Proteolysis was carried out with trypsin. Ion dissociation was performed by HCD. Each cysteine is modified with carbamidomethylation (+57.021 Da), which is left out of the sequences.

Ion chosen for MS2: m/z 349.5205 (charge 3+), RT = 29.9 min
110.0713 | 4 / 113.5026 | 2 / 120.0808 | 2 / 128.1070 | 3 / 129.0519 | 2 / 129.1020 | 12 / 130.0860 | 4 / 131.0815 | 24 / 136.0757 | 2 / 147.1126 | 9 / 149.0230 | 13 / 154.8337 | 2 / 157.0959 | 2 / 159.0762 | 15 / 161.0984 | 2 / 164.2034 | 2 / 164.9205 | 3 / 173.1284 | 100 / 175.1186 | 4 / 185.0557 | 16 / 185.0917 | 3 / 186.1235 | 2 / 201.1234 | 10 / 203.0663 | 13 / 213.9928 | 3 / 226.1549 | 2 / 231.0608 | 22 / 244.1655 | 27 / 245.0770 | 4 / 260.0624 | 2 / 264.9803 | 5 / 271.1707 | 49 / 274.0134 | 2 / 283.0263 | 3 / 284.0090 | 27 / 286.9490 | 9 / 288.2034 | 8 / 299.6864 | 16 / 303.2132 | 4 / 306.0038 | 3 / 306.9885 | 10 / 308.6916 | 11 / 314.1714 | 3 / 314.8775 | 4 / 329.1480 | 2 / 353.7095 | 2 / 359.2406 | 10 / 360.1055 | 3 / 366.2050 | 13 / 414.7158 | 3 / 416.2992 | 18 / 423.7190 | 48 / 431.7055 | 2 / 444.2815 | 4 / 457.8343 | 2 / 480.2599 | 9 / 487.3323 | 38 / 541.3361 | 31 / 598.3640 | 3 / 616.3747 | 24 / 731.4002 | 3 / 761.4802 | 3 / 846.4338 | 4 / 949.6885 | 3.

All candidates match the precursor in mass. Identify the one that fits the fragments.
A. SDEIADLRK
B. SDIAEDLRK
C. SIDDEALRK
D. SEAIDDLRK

Select C (SIDDEALRK). b and y ion matches: 5 for A, 7 for B, 12 for C and 4 for D.

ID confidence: 0.99
Peak annotations: y1 at 147.1126, y2 at 303.2132, y3 at 416.2992, y4 at 487.3323, y5 at 616.3747, y5^2 at 308.6916, y6 at 731.4002, y6^2 at 366.2050, y7 at 846.4338, y7^2 at 423.7190, y8^2 at 480.2599, b2 at 201.1234, y1-18 at 129.1020, y1-17 at 130.0860, y5-18 at 598.3640, y5-18^2 at 299.6864, y7-18^2 at 414.7158, a2 at 173.1284, int(DD-28) at 203.0663, int(DD) at 231.0608, int(DE) at 245.0770, int(EAL) at 314.1714, int(DDE) at 360.1055